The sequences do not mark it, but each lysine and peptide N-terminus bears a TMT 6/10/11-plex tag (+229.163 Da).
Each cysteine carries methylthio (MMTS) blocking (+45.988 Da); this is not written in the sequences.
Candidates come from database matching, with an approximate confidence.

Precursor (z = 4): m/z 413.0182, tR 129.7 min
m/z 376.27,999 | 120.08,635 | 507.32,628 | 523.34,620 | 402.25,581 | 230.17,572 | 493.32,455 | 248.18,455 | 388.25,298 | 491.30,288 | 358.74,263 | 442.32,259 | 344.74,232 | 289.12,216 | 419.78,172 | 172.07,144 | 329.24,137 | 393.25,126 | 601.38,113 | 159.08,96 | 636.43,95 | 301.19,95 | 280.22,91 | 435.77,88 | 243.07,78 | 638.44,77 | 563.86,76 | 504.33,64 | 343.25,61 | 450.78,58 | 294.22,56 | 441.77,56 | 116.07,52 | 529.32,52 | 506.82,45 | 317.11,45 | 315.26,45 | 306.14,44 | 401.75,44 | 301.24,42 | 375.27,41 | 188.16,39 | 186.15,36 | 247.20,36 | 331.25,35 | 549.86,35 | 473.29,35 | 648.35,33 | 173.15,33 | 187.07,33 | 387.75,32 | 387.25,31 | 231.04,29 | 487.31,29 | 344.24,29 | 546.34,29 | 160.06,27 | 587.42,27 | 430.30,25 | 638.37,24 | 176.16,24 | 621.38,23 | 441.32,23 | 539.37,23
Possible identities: {"KESPLLFK": "99%"}
PTMs: only the fixed ones | Calculated monoisotopic mass: 1648.0532 Da | Precursor mass error: -5.8 ppm | Cleavages seen: 7 of 7 | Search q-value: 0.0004 | Precursor neutral mass: 1648.044 Da
Fragment matches:
- y1, 376.27
- y2, 523.34
- y3, 636.43
- b1, 587.42
- b1 2+, 294.22
- b2 2+, 358.74
- b3 2+, 402.25
- b4 2+, 450.78
- b5 2+, 507.32
- b6 2+, 563.86
- b3-H2O 2+, 393.25
- b4-H2O 2+, 441.77
- imm. F, 120.08
- whole tag, 230.17

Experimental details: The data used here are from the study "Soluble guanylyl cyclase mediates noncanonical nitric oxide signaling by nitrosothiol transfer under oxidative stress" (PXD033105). Species in the dataset: Mus musculus and Rattus norvegicus. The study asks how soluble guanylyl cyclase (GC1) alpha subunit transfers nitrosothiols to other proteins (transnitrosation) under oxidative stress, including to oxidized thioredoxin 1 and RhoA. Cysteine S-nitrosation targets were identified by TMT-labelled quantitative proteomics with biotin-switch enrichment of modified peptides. Proteolysis was carried out with trypsin. Mass spectrometer: Q Exactive HF.